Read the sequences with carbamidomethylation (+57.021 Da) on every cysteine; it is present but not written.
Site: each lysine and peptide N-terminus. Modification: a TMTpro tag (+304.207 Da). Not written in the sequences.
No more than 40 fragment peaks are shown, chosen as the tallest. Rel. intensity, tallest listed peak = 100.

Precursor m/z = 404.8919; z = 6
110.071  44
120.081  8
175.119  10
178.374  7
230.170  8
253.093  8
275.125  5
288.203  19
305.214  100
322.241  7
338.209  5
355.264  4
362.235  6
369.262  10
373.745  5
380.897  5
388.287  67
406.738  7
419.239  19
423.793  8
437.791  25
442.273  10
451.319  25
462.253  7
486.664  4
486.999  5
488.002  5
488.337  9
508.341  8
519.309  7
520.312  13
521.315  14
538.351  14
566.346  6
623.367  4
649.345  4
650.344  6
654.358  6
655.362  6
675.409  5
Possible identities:
1) KHHEDEIDHHSK (prob. 0.99)
Molecular formula: C87[13C]21H169N25[15N]6O31; Bond coverage: 9 of 11; Source protein: ATPase inhibitor, mitochondrial (Atp5if1, O35143); Residues the ladder does not order: H3-E4, I7-D8
Matched peaks:
- y_1, 451.319
- y_2, 538.351
- y_3, 675.409
- y_3²⁺, 338.209
- y_4²⁺, 406.738
- b_1²⁺, 369.262
- b_2²⁺, 437.791
- b_4³⁺, 380.897
- b_5³⁺, 419.239
- b_6³⁺, 462.253
- H immonium, 110.071
- tag ion, 305.214

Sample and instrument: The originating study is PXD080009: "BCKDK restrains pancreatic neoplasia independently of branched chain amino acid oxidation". The biological material was derived from Mus musculus. Conditions of this sample: material: pancreas tissue; extract: phosphopeptide enrichment (Fe-NTA). Protein digestion was performed with trypsin. The mass spectrometer used was Orbitrap Fusion Lumos, with HCD as the fragmentation method.